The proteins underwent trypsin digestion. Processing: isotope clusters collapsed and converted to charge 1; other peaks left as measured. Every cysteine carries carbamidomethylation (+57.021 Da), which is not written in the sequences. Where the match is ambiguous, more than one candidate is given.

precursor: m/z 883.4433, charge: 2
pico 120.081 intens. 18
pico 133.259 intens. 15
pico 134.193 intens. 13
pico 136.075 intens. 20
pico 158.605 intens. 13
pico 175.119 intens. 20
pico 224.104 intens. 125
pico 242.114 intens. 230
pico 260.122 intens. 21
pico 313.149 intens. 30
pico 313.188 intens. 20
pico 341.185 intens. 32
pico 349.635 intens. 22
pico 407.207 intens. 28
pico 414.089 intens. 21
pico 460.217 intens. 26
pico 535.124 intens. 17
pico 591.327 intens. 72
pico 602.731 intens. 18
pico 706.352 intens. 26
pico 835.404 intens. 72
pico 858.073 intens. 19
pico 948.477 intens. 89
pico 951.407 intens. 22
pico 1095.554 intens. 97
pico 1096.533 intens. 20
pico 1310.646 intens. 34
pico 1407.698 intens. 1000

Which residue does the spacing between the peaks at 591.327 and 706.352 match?
The gap is 115.025, which matches asparagine (N) with deamidation, residue mass 115.027.

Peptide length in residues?
The peptide is 16 residues long.

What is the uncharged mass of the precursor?
1764.872 Da, found by subtracting 1.00728 from the m/z and multiplying the difference by 2.

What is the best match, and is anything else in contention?
GTTVPSQFIEN[+0.9840]AIMTR 99%

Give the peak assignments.
120.081 immonium F, 175.119 y1, 242.114 b3-H2O, 260.122 b3, 313.149 int(PSQ), 341.185 b4-H2O, 407.207 y3, 460.217 int(PSQF), 591.327 y5, 706.352 y6, 835.404 y7, 948.477 y8, 1095.554 y9, 1310.646 y11, 1407.698 y12

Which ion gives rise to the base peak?
Ion: y12. m/z: 1407.698. Corresponds to the last 12 residues (PSQFIENAIMTR), charge 1+.